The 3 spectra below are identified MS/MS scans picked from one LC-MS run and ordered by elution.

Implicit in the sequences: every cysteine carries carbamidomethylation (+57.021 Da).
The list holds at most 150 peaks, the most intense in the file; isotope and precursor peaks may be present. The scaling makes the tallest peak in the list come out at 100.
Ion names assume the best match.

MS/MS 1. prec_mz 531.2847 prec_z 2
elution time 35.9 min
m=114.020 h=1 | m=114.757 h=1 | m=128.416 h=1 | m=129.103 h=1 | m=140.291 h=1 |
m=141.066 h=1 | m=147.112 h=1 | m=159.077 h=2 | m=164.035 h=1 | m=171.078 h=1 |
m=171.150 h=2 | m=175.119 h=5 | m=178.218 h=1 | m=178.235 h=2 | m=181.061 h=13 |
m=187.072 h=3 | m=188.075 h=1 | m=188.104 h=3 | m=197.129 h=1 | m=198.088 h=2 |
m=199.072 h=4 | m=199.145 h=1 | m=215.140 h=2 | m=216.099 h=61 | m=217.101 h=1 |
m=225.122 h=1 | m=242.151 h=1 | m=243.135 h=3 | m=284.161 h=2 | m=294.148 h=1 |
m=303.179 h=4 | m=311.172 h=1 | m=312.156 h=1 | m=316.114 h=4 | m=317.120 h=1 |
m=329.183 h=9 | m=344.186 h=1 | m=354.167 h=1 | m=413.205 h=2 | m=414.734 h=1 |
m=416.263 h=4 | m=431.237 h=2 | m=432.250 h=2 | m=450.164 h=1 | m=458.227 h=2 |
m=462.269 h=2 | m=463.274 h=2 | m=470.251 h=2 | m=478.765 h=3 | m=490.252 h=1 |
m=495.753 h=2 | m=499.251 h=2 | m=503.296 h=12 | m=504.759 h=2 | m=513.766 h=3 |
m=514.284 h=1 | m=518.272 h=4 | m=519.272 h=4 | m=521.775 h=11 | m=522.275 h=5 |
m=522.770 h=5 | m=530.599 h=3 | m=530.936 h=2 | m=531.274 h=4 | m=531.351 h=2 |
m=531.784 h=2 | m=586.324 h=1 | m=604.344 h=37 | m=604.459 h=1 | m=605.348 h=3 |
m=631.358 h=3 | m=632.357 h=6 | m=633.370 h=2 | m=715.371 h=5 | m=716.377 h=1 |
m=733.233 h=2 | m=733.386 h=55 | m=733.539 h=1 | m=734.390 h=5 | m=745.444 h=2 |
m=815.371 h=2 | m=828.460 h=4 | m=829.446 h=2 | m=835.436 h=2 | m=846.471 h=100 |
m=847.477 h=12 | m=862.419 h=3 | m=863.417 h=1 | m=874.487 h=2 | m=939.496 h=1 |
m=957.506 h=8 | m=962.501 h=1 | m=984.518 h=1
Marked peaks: 175.119 = y1, 188.104 = a2, 198.088 = b2-H2O, 199.072 = b2-NH3, 215.140 = internal LE-CO, 216.099 = b2, 217.101 = b2 13C, 225.122 = internal LE-H2O, 242.151 = internal QL, 243.135 = internal LE, 303.179 = y2, 311.172 = b3-H2O, 312.156 = b3-NH3, 329.183 = b3, 344.186 = internal LET, 414.734 = y7-H2O++, 416.263 = y3, 458.227 = b4, 478.765 = y8-H2O++, 503.296 = y4, 522.770 = precursor-NH3++, 604.344 = y5, 605.348 = y5 13C, 715.371 = y6-H2O, 716.377 = y6-H2O 13C, 733.386 = y6, 734.390 = y6 13C, 828.460 = y7-H2O, 829.446 = y7-NH3, 846.471 = y7, 847.477 = y7 13C, 957.506 = y8-NH3
Best candidate: SQLETSLQR [almost certain]
Bond coverage: 7 of 8 | Observed mass: 1060.555 Da | Order not shown by the fragments: S1-Q2
Probably mixed in: GEEILSGAQR, 2+, precursor 530.28. Ions: 187.072 = b2, 316.114 = b3, 431.237 = y4, 518.272 = y5, 631.358 = y6

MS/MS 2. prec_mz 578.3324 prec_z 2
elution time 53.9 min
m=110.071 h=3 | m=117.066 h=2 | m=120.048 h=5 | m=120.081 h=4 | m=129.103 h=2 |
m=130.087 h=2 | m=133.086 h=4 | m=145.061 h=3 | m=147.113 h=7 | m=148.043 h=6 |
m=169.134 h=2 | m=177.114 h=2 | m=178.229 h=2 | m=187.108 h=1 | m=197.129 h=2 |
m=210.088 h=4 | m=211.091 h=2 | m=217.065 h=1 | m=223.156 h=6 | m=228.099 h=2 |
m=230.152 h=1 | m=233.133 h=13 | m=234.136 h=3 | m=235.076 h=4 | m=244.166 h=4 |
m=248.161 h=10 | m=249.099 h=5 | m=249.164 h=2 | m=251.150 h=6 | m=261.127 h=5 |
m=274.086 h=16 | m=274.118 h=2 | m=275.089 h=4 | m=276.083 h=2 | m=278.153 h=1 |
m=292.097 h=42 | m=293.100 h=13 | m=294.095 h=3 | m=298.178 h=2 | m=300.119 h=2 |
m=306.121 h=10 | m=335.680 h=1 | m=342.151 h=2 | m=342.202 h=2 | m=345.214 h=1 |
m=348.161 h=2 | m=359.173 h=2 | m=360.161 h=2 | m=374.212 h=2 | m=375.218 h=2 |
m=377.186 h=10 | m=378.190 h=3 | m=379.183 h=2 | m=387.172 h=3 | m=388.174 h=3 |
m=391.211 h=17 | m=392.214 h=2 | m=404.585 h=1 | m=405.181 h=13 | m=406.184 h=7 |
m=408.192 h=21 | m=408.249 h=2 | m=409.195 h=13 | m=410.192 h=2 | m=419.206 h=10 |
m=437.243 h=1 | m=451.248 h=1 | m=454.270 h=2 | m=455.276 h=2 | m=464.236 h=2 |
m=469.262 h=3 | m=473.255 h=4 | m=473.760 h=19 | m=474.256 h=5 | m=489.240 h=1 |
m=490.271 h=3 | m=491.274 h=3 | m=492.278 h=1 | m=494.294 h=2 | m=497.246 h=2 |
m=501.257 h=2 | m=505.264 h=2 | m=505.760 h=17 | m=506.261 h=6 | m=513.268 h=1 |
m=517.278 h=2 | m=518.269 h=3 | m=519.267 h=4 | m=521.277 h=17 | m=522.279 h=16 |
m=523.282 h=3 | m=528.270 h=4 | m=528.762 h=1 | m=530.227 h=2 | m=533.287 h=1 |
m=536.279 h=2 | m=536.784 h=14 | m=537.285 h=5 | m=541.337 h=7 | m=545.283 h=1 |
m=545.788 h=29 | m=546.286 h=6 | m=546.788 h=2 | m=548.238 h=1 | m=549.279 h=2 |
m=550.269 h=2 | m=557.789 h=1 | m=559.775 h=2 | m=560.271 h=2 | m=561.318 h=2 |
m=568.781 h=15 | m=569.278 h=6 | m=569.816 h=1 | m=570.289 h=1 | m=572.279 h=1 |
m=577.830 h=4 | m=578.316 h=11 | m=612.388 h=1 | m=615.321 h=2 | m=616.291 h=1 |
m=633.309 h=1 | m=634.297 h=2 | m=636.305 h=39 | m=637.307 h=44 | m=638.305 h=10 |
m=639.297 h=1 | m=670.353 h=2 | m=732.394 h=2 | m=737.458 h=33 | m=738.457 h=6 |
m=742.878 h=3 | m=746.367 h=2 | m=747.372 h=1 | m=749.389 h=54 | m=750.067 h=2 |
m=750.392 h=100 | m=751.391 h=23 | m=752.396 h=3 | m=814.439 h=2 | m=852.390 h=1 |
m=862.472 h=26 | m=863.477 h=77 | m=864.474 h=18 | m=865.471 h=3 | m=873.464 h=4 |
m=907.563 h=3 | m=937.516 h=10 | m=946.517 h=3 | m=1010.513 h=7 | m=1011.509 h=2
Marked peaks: 110.071 = imm(H), 129.103 = y1-H2O, 130.087 = y1-NH3, 147.113 = y1, 244.166 = y2, 249.099 = b2, 306.121 = b3, 345.214 = y3, 391.211 = a4, 392.214 = a4 13C, 419.206 = b4, 541.337 = y5, 569.816 = precursor-NH3++, 615.321 = b6, 737.458 = y7, 738.457 = y7 13C, 907.563 = y9
Best candidate: [-17.0265]-QHGIPVPVTPK [highly likely]
Bond coverage: 7 of 10 | Observed mass: 1154.650 Da | Order not shown by the fragments: Q1-H2, P5-V6, P7-V8
Probably mixed in: GSM[+15.9949]ILDICTK, 2+, precursor 577.29. Ions: 145.061 = b2, 248.161 = y2, 292.097 = b3, 405.181 = b4, 408.192 = y3, 518.269 = b5, 521.277 = y4, 636.305 = y5, 749.389 = y6, 862.472 = y7

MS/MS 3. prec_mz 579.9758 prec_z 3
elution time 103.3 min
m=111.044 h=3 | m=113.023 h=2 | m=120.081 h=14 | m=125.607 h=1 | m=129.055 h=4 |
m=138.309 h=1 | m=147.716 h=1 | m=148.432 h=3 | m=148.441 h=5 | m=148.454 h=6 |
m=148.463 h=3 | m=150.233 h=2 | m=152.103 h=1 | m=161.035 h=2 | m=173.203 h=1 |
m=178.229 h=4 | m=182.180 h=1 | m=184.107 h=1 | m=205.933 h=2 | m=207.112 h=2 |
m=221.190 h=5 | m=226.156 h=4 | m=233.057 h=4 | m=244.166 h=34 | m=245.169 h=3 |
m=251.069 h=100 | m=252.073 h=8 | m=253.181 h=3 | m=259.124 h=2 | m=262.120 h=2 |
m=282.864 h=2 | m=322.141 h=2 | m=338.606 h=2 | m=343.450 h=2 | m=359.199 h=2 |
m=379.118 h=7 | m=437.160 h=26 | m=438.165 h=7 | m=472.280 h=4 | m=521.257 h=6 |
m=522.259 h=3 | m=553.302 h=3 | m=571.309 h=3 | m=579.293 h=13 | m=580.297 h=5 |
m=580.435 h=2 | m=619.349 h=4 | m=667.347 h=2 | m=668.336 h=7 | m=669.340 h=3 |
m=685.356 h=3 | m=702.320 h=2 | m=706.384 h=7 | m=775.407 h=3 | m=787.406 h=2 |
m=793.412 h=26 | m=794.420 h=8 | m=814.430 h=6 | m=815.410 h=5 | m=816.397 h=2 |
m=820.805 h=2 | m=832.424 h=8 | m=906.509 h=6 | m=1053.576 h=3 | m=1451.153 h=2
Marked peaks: 120.081 = imm(F), 226.156 = y2-H2O, 244.166 = y2, 245.169 = y2 13C, 322.141 = internal SSF, 359.199 = y3, 472.280 = y4, 553.302 = b6-H2O, 571.309 = b6, 619.349 = y5, 667.347 = b7-H2O, 668.336 = b7-NH3, 669.340 = b7-NH3 13C, 685.356 = b7, 706.384 = y6, 775.407 = y7-H2O, 793.412 = y7, 794.420 = y7 13C, 814.430 = b8-H2O, 815.410 = b8-NH3, 832.424 = b8, 906.509 = y8, 1053.576 = y9
Best candidate: AGTDLLNFLSSFIDPK [almost certain]
Bond coverage: 9 of 15 | Observed mass: 1736.906 Da | Order not shown by the fragments: A1-L6, P15-K16

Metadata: The protein sample was treated with trypsin for digestion. For these measurements the instrument was Orbitrap Fusion Lumos and fragmentation was done by HCD.